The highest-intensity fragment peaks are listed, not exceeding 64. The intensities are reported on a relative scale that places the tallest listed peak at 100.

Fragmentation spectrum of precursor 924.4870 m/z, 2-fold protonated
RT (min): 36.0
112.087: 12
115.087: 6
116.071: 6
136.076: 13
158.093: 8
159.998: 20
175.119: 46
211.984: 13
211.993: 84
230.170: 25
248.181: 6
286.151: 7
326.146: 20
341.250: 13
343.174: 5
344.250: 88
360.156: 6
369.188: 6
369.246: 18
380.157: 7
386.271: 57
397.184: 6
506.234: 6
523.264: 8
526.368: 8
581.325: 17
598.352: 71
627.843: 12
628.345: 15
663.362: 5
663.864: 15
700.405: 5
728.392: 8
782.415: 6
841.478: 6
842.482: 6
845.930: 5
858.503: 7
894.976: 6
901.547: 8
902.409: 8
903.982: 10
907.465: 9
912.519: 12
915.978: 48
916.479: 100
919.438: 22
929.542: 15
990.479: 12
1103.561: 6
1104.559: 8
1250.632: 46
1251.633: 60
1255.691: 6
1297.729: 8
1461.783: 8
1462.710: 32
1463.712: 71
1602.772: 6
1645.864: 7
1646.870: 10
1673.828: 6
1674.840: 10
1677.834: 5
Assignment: [TMT6plex]-RPDFIAPGGNAYGQR (99%)
Error: -2.5 ppm | Intensity explained: 61% | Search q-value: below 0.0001 | From protein: Allophycocyanin alpha-B chain (syc1273_d, P11390) | Taxon: Synechococcus sp. | Observed mass: 1846.959 Da
Identified fragments: 112.09 = R-NH3 immonium | 136.08 = Y immonium | 158.09 = y1-NH3 | 175.12 = y1 | 230.17 = intact tag | 286.15 = y2-NH3 | 326.15 = internal PGGN | 343.17 = y3-NH3 | 360.16 = internal PDF | 386.27 = b1 | 397.18 = internal PGGNA | 506.23 = y4-NH3 | 523.26 = y4 | 581.33 = b3-NH3 | 598.35 = b3 | 627.84 = b10^2 | 628.35 = b10^2 M+1 | 663.36 = b11^2 | 728.39 = b4-NH3 | 841.48 = b5-NH3 | 858.50 = b5 | 901.55 = a6 | 902.41 = y9-NH3 | 912.52 = b6-NH3 | 915.98 = parent-NH3^2 | 916.48 = parent-NH3^2 M+1 | 919.44 = y9 | 929.54 = b6 | 990.48 = y10 | 1103.56 = y11 | 1104.56 = y11 M+1 | 1250.63 = y12 | 1251.63 = y12 M+1 | 1462.71 = y14

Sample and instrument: This one is from Synechococcus elongatus PCC 7942 = FACHB-805. Sample conditions: strain: PCC 7942; method: TMT labelling, nanoLC-MS/MS Q Exactive HF-X, HCD DDA; mixed conditions: uninduced, 2 h induced, 4 h induced degron system (3 replicates each). enzyme=trypsin.